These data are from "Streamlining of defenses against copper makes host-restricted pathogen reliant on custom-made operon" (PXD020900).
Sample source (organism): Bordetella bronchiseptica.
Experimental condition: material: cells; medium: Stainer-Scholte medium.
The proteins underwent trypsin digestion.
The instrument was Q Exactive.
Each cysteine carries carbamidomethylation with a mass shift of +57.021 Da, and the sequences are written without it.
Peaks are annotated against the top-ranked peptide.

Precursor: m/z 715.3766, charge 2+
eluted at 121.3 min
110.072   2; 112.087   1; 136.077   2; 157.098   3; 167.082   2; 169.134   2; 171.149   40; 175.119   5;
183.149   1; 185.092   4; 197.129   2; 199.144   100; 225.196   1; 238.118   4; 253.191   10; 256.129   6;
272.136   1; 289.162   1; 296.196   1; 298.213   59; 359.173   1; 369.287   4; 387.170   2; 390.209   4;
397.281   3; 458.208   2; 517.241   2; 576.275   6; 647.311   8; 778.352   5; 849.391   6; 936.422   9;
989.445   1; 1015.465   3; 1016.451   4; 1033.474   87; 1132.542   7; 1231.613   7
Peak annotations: 112.087 imm(R-NH3), 157.098 internal PS-CO, 167.082 internal PS-H2O, 169.134 internal VP-CO, 171.149 a2, 175.119 y1, 185.092 internal PS, 197.129 internal VP, 199.144 b2, 238.118 internal PSA-H2O, 256.129 internal PSA, 272.136 y2-NH3, 289.162 y2, 296.196 internal VVP, 298.213 b3, 369.287 a4, 387.170 internal PSAM, 390.209 y3, 397.281 b4, 458.208 internal PSAMA, 517.241 y10²⁺, 576.275 y5, 647.311 y6, 778.352 y7, 849.391 y8, 936.422 y9, 1015.465 y10-H2O, 1016.451 y10-NH3, 1033.474 y10, 1132.542 y11, 1231.613 y12
Leading candidate: VVVVPSAMAGETNR (confidence 99%)
PTMs: none; Molecular formula: C60H104N18O20S; Monoisotopic mass: 1428.7395 Da; Mass error: -0.6 ppm; Share of listed intensity explained: 96%; Bond coverage: 11 of 13; Taxon: Bordetella bronchiseptica